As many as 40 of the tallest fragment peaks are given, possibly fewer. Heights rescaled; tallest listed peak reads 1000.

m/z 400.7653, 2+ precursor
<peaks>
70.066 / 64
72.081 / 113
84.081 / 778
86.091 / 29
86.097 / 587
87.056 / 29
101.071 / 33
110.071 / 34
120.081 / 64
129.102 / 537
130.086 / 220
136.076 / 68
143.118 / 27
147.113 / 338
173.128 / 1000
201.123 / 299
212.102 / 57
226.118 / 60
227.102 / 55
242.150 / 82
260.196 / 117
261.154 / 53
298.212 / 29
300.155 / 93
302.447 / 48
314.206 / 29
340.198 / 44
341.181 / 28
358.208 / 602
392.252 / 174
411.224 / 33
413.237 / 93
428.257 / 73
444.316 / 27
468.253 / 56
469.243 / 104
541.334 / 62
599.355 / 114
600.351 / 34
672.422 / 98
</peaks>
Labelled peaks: 84.081 -> imm(K-NH3) | 86.097 -> imm(L/I) | 129.102 -> y1-H2O | 130.086 -> y1-NH3 | 147.113 -> y1 | 226.118 -> b2-H2O | 227.102 -> b2-NH3 | 260.196 -> y2 | 298.212 -> IAL internal | 300.155 -> DIA internal | 392.252 -> precursor-NH3++ | 411.224 -> b4-NH3 | 413.237 -> DIAL internal | 444.316 -> y4 | 541.334 -> b5 | 672.422 -> y6
Top hit: KDIALLK
Probability correct: 99%
Alternatives: none
Mods: none; Elemental formula: C37H69N9O10; Monoisotopic mass: 799.5167 Da; Mass error: -0.9 ppm; Matched intensity: 52%; Order not shown by the fragments: D2-I3, A4-L5

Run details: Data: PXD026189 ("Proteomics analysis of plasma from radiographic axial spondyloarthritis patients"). Source species: Homo sapiens. The sample: material: depleted plasma; treatment: adalimumab; clinical group: axial spondyloarthritis, responder. The digesting enzyme was trypsin. Which instrument? Q Exactive HF.